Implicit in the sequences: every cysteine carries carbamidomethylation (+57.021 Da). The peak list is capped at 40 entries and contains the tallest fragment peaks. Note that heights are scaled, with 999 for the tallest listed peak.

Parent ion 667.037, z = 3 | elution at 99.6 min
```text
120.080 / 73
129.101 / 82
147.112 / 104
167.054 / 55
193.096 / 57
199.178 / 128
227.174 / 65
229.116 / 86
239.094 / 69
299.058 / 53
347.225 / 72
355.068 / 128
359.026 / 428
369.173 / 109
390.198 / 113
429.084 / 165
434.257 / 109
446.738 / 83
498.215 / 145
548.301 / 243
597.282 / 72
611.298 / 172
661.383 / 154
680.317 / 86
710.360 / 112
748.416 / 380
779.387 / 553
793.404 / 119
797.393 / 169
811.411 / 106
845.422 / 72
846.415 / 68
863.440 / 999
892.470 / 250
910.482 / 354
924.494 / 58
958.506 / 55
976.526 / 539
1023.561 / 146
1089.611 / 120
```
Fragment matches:
129.101 y1-H2O+
147.112 y1+
199.178 internal LL-CO
227.174 internal LL
229.116 internal LD
347.225 y3+
369.173 internal PAAE
434.257 y4+
498.215 internal PAAEE
548.301 y5+
597.282 b6+
611.298 internal PAAEEL
661.383 y6+
710.360 b7+
748.416 y7+
779.387 b8-H2O+
797.393 b8+
845.422 y8-H2O+
846.415 y8-NH3+
863.440 y8+
892.470 b9-H2O+
910.482 b9+
958.506 y9-H2O+
976.526 y9+
1023.561 b10+
1089.611 y10+
Candidate: VPAAEELSLLLDSLNSSLK, probability 0.99
Calculated mass: 1998.0885 Da | Bonds covered: 12 of 18 | Precursor neutral mass: 1998.089 Da | Residues whose order the peaks leave open: V1-E6, S17-L18

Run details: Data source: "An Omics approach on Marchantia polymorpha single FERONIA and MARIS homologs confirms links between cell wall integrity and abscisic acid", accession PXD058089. The sample analysed here came from Marchantia polymorpha. Enzyme used for proteolysis: trypsin. Fragmentation: HCD; instrument: Q Exactive Plus.